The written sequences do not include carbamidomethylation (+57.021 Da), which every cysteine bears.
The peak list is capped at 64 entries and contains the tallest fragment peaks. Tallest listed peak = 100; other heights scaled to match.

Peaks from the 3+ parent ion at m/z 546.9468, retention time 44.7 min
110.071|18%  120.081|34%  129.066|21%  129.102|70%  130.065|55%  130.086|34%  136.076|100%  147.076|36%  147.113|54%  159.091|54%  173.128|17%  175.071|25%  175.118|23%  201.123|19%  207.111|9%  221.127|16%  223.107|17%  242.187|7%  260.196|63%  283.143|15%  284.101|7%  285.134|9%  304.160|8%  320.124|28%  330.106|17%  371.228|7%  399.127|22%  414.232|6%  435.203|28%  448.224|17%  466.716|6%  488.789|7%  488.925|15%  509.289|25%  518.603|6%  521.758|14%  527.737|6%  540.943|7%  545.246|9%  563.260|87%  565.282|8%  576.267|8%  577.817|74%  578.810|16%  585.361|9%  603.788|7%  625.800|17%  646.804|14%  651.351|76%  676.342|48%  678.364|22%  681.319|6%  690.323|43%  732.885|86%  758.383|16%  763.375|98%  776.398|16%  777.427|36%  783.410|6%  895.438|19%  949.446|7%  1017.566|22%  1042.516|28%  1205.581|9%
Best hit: SSYFHFREPVELK 99%
Modified residues: none | Molecular formula: C77H111N19O21 | Mass error: -1.0 ppm | Explained intensity: 52% | Bond coverage: 10 of 12 | Protein: Radial spoke head protein 9 homolog (RSPH9, Q9H1X1) | Neutral mass: 1637.819 Da | Order not fixed by the main ion series: F6-E8
What each peak is: [(136.076, "immonium Y"), (732.885, "y11^2+"), (651.351, "y10^2+"), (577.817, "y9^2+"), (129.102, "y1-H2O"), (260.196, "y2"), (147.113, "y1"), (690.323, "b11^2+"), (147.076, "a2"), (130.086, "y1-NH3"), (120.081, "immonium F"), (320.124, "b3-H2O"), (175.071, "b2"), (509.289, "y8^2+"), (1017.566, "y8"), (110.071, "immonium H"), (625.800, "b10^2+"), (776.398, "y12^2+"), (488.925, "y11^3+"), (285.134, "internal FH"), (585.361, "y5"), (576.267, "b9^2+"), (242.187, "y2-H2O"), (540.943, "parent-H2O^3+"), (371.228, "y3-H2O"), (681.319, "b11-H2O^2+"), (527.737, "b8^2+")]

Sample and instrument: Sampled organism(s): Homo sapiens. Fragmentation was done with HCD.